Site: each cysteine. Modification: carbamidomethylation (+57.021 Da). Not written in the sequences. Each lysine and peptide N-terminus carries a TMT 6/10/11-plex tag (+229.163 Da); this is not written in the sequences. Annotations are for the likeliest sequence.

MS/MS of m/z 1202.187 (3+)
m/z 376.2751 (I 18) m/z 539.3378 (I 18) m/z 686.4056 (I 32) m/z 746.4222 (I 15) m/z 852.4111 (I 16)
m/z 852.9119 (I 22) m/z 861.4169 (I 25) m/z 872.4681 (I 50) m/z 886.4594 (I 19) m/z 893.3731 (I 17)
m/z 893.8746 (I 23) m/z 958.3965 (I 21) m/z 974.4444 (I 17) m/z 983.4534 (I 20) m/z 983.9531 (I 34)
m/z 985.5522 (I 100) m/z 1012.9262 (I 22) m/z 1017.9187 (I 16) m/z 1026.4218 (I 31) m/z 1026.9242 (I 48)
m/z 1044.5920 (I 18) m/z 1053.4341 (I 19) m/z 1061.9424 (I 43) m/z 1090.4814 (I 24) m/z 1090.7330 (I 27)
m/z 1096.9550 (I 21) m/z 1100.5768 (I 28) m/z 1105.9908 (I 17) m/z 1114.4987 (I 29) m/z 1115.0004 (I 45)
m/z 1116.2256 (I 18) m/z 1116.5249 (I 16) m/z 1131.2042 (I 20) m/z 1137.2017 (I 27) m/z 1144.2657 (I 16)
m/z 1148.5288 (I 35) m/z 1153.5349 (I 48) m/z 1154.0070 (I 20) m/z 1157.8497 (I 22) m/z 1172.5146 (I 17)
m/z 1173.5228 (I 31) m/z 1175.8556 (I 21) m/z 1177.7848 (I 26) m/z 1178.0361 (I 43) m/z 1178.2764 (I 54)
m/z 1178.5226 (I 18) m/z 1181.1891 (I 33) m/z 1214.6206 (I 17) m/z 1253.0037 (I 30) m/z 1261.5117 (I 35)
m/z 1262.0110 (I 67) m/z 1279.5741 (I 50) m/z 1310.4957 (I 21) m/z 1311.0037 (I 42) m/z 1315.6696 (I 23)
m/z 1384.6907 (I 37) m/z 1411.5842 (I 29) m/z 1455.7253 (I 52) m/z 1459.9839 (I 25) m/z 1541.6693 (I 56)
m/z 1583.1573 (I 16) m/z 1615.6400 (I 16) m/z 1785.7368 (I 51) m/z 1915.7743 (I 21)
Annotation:
376.2751  y1+
539.3378  y2+
686.4056  y3+
861.4169  y13-H3PO4++
872.4681  y5+
886.4594  b5+
893.3731  b12++
893.8746  b12++ M+1
983.4534  y15-H3PO4++
983.9531  y15-H3PO4++ M+1
985.5522  y6+
1017.9187  b14-NH3++
1026.4218  b14++
1026.9242  b14++ M+1
1053.4341  b15-NH3++
1061.9424  b15++
1100.5768  y7+
1114.4987  y17-H3PO4++
1115.0004  y17-H3PO4++ M+1
1214.6206  y8+
1261.5117  b19-H3PO4++
1262.0110  b19-H3PO4++ M+1
1279.5741  b8+
1310.4957  b19++
1311.0037  b19++ M+1
1315.6696  y9+
1384.6907  y10-H3PO4+
1455.7253  y11-H3PO4+
1541.6693  b10+
1785.7368  b12+
Matches:
1. IYNHEYDDFDEDEHAS(+79.97)TNDLGEFYK [90%]
2. IYNHEYDDFDEDEHAST(+79.97)NDLGEFYK [5%]
Too few site-determining ions to place the modification firmly.
Molecular formula: C151[13C]8H221N34[15N]2O58P; Bonds covered: 14 of 24; Observed mass: 3603.539 Da; Order not shown by the fragments: I1-E5, Y6-D8, F9-D10, E11-D12, E13-H14, G21-E22

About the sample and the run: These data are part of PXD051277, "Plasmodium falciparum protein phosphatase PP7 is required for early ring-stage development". This sample is of Plasmodium falciparum 3D7 origin. Sample details: strain: 3D7 DiCre PP7-HA:loxP; material: schizonts (saponin-lysed parasite pellet); medium: RPMI 1640 with Albumax II in human erythrocytes; extract: SMOAC phosphopeptide enrichment, basic reversed-phase fractionation; tmt channels: vehicle (DMSO) vs rapamycin-induced PP7 disruption, 5 each; fraction: fraction 4. Proteins were cut into peptides with trypsin. MS2 spectra: CID, acquired on Orbitrap Eclipse.